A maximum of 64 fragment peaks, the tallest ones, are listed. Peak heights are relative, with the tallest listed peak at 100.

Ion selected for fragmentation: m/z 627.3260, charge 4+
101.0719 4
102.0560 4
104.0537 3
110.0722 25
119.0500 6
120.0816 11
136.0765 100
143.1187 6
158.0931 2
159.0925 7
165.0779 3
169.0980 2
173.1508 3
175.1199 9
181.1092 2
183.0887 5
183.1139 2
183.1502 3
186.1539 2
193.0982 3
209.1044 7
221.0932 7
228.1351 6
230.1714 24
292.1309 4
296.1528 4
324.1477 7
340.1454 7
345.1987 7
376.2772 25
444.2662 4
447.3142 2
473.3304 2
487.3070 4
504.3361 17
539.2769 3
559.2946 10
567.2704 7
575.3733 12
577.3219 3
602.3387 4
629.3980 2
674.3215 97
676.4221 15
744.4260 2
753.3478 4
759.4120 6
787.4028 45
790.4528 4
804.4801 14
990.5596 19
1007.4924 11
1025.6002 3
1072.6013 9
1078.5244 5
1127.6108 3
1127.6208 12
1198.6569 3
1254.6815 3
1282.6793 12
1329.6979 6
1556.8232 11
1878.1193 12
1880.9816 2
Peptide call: (+229.16)-DVDDLYGAVMAHWQTAQK(+229.16) (confidence 99%)
Mods: a TMT 6/10/11-plex tag on the N-terminus and a TMT 6/10/11-plex tag on K18
Elemental formula: C106[13C]8H174N26[15N]2O33S
Precursor mass error: +0.8 ppm
Share of listed intensity explained: 80%
Bond coverage: 17 of 17
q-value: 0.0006
Source protein: NAD-glutamate dehydrogenase (gudB, Q0KBX7)
Position in protein: 52-69
Protein's organism: Cupriavidus necator
Precursor neutral mass: 2505.275 Da
Fragment ions:
101.0719	immonium Q
104.0537	immonium M
110.0722	immonium H
136.0765	immonium Y
159.0925	immonium W
181.1092	int. AH-CO
193.0982	int. YG-CO
209.1044	int. AH
221.0932	int. YG
228.1351	int. GAV
230.1714	cleaved tag
292.1309	int. YGA
296.1528	int. HW-CO
324.1477	int. HW
340.1454	int. MAH
345.1987	b1
376.2772	y1
444.2662	b2
487.3070	y2-NH3
504.3361	y2
559.2946	b3
575.3733	y3
674.3215	b4
676.4221	y4
759.4120	a5
787.4028	b5
804.4801	y5
990.5596	y6
1007.4924	b7
1078.5244	b8
1127.6208	y7
1198.6569	y8
1329.6979	y9
1556.8232	y12

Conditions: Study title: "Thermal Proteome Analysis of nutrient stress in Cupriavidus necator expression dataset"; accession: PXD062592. The origin of the sample is Cupriavidus necator H16. Protease: trypsin. Mass spectrometer: Q Exactive. The peak lists were processed by MaxQuant, which moves fragments of known charge to their 1+ m/z.